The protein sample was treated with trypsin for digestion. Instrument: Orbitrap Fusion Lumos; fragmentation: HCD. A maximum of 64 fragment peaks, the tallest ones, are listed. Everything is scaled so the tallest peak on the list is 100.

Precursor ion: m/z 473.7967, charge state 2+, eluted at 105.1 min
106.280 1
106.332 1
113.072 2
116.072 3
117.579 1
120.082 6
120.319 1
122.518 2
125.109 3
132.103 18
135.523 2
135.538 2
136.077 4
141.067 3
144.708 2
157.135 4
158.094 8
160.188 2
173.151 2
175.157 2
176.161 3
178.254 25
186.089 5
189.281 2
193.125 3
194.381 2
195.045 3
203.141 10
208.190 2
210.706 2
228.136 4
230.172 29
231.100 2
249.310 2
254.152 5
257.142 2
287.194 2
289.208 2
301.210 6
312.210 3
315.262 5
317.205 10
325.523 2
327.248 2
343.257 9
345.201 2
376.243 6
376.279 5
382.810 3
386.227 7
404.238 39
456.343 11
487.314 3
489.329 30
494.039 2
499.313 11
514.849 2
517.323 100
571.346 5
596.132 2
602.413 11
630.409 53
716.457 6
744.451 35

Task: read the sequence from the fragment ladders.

For precursor m/z 473.7967 and charge 2+: neutral mass 945.579 Da.

b ions: N-terminus first, starting mass one proton (1.007):
b1 317.205: +316.198 = S with the terminal +229.16
b2 404.238: +87.033 = S
b3 517.323: +113.085 = L/I
b4 630.409: +113.086 = L/I
b5 744.451: +114.042 = N
From the final b ion to the full peptide (MH+, water subtracted): 184.12 = a gap that fits A + L/I (order open)

Result: [+229.1629]-SSLLN[184.12], incomplete where a mass is shown. Each L may be isoleucine.

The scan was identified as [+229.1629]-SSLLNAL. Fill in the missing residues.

184.12 Da is AL, whose residues add up to 184.121.
The whole peptide comes to 945.570 Da, against 945.579 measured.

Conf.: firm, 98%
Fragment annotation: 132.103 (y1), 158.094 (internal-NA-CO), 186.089 (internal-NA), 203.141 (y2), 228.136 (internal-LN), 230.172 (whole tag), 289.208 (a1), 317.205 (b1), 376.243 (a2), 386.227 (b2-H2O), 404.238 (b2), 489.329 (a3), 499.313 (b3-H2O), 517.323 (b3), 602.413 (a4), 630.409 (b4), 716.457 (a5), 744.451 (b5)